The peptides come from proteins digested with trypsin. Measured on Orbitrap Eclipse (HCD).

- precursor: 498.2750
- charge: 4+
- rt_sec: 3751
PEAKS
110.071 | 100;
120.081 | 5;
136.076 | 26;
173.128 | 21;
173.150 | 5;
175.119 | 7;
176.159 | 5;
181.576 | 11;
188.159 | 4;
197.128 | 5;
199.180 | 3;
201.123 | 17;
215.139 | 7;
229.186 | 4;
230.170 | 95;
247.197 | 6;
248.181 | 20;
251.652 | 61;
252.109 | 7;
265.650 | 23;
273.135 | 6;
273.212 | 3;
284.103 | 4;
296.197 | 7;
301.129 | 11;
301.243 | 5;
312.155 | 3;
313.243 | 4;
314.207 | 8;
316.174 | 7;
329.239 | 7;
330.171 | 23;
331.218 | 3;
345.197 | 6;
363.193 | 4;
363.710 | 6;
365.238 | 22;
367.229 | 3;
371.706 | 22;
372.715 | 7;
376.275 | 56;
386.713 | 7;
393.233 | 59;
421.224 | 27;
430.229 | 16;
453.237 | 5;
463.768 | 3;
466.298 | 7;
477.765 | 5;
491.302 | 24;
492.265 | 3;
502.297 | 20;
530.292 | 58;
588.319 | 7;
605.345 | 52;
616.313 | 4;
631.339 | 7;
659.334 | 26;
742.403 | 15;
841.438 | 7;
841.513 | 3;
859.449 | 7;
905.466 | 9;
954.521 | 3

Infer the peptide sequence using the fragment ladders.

From precursor m/z 498.2750 and charge 4+, the neutral mass comes to 1989.071 Da.

y ions in order from the C-terminus, measured from water plus a proton (19.018):
y1 376.275: +357.257 = K(+229.16)
y2 491.302: +115.027 = D
y3 605.345: +114.043 = N
y4 742.403: +137.058 = H
y5 905.466: +163.063 = Y
Interval from the last y ion to the full peptide (MH+): 1084.61 = residues left unassigned

The b series goes from the N-terminus, and its starting value is a proton (1.007):
b1 393.233: +392.226 = Y with the terminal +229.16
b2 530.292: +137.059 = H
b3 659.334: +129.042 = E
b5 859.449: +200.115 = perhaps L/I + S, or T + V (order unknown)

From b 859.449, y 905.466 and the neutral mass: 226.17 = maybe L/I + L/I

These singly charged ions give only part of the sequence: (tmt)-YHE[200.115 Da][226.17 Da]YHNDK(tmt).

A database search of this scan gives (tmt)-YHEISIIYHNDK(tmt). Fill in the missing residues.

200.115: IS, 200.116 by calculation
226.17: II, 226.168 by calculation
Its calculated mass is 1989.073 Da, and the precursor gives 1989.071.

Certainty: firm
Labelled peaks: imm(H) at 110.071, cleaved tag at 230.170, b(1) at 393.233, b(2) at 530.292, y(1) at 376.275, y(3) at 605.345, b(5)-H2O 2+ at 421.224, b(3) at 659.334, imm(Y) at 136.076, y(2) at 491.302, b(3) 2+ at 330.171, b(2) 2+ at 265.650, y(4) 2+ at 371.706, a(1) at 365.238, int(IS-CO) at 173.128, a(2) at 502.297, int(IS) at 201.123, b(5) 2+ at 430.229, y(4) at 742.403, int(YH) at 301.129, y(5) at 905.466, int(ISI) at 314.207, y(3)-NH3 at 588.319, int(ISI-H2O) at 296.197, b(5)-H2O at 841.438, b(4) 2+ at 386.713, b(5) at 859.449, int(HN) at 252.109, a(3) at 631.339, int(YH-CO) at 273.135, y(5) 2+ at 453.237, b(6)-H2O 2+ at 477.765, y(4)-NH3 2+ at 363.193, b(6)-H2O at 954.521